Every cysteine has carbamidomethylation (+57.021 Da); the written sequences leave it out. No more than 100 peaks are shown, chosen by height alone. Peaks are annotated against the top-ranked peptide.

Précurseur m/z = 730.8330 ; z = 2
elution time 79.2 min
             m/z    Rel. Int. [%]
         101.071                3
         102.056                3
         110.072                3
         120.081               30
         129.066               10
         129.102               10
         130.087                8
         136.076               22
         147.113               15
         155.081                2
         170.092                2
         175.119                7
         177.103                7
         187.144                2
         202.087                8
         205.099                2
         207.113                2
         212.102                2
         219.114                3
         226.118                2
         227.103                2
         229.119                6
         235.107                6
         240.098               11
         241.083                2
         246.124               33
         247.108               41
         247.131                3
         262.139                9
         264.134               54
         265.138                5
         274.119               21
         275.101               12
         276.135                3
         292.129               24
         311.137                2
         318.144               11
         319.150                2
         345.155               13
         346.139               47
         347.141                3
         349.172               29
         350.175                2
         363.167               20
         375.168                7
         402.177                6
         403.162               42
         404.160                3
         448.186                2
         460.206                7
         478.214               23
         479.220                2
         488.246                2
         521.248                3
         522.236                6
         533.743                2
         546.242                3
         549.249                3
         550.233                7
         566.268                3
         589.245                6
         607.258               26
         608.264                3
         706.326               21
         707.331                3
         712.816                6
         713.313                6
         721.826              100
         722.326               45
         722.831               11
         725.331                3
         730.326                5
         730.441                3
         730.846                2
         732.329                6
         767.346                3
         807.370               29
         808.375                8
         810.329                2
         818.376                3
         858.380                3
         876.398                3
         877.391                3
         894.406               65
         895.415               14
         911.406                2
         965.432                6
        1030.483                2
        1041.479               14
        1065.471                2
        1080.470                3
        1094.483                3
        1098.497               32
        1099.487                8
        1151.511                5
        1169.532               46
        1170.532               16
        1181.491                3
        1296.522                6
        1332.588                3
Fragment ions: y1 (147.113); y2 (262.139); y3 (349.172); y4 (478.214); y5 (607.258); y6 (706.326); y7 (807.370); y8 (894.406); y9 (1041.479); y10 (1098.497); y11 (1169.532); y12 (1332.588); b2 (292.129); b3 (363.167); y1-H2O (129.102); y1-NH3 (130.087); y4-H2O (460.206); y5-H2O (589.245); y8-H2O (876.398); y11-H2O (1151.511); b2-H2O (274.119); b2-NH3 (275.101); b3-H2O (345.155); b3-NH3 (346.139); b4-H2O (402.177); b4-NH3 (403.162); b5-H2O (549.249); b5-NH3 (550.233); b9-H2O (965.432); b10-H2O (1094.483); a1 (101.071); a2 (264.134); p-H2O++ (721.826); internal AG (129.066); internal GF-CO (177.103); internal GF (205.099); internal YA-CO (207.113); internal VE (229.119); internal YA (235.107); internal AGF (276.135); immonium E (102.056); immonium F (120.081); immonium Y (136.076); a2 isotope (265.138); b3-NH3 isotope (347.141); y3 isotope (350.175); y4 isotope (479.220); y5 isotope (608.264); y6 isotope (707.331); p-H2O++ isotope (722.326); p-H2O++ 2nd isotope (722.831); y7 isotope (808.375); y8 isotope (895.415); y11 isotope (1170.532)
Candidates:
1) QYAGFSTVEESN(deam)K 99%
Error: +3.2 ppm
Bond coverage: 12 of 12
Protein: Methylmalonyl-CoA mutase, mitochondrial (MMUT, P22033)

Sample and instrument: The origin of the sample is Homo sapiens. Sample details: method: Q Exactive, LC-MS/MS. Digestion: trypsin. Precursor fragmentation: HCD.